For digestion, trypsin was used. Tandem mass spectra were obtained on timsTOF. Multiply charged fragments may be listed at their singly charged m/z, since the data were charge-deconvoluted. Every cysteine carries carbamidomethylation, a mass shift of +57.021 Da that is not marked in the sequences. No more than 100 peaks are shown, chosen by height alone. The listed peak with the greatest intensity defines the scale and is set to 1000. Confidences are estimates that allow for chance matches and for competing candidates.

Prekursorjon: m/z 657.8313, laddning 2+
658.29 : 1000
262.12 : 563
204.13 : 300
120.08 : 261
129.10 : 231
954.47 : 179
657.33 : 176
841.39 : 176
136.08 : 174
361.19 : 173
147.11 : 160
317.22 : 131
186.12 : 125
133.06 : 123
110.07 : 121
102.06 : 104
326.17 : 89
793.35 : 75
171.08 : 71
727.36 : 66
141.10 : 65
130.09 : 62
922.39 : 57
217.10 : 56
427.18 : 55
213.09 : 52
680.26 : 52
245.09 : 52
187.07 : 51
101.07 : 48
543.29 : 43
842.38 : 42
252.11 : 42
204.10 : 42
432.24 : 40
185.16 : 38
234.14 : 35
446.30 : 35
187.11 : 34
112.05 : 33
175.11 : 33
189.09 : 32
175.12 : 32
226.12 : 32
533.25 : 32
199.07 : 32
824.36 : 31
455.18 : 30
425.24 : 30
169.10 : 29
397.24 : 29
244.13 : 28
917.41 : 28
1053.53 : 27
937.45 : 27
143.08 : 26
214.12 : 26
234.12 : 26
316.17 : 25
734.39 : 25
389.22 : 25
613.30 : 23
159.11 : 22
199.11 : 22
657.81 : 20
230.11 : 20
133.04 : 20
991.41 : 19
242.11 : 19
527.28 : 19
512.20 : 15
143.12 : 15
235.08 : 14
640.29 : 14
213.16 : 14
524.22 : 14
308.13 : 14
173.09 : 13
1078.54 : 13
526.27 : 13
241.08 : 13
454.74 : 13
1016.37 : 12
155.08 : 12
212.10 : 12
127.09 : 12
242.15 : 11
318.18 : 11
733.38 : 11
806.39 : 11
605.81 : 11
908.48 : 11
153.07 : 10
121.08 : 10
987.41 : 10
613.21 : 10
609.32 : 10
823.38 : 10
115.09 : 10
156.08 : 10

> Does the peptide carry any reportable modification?
No modification to report.

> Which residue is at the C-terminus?
Lysine, i.e. K.

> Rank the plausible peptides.
FNVINGGSHAGNK
Certainty: 0.99

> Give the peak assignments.
| m/z | ion |
|---|---|
| 110.07 | imm H |
| 120.08 | imm F |
| 121.08 | imm F+i |
| 129.10 | y1-H2O |
| 130.09 | y1-NH3 |
| 147.11 | y1 |
| 234.12 | a2 |
| 244.13 | y2-NH3 |
| 245.09 | b2-NH3 |
| 262.12 | b2 |
| 318.18 | y3 |
| 361.19 | b3 |
| 389.22 | y4 |
| 526.27 | y5 |
| 527.28 | y11(2+) |
| 613.30 | y6 |
| 823.38 | y9-H2O |
| 824.36 | y9-NH3 |
| 841.39 | y9 |
| 937.45 | y10-NH3 |
| 954.47 | y10 |
| 1053.53 | y11 |

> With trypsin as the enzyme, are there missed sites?
No, none.

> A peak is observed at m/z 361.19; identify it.
That peak, m/z 361.19, is b3: the first 3 residues (FNV), charge 1+.

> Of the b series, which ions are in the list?
b2 and b3.

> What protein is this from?
Gamma-enolase (Eno2, P17183), residues 150 to 162 (not unique: other genes encoding it, 3).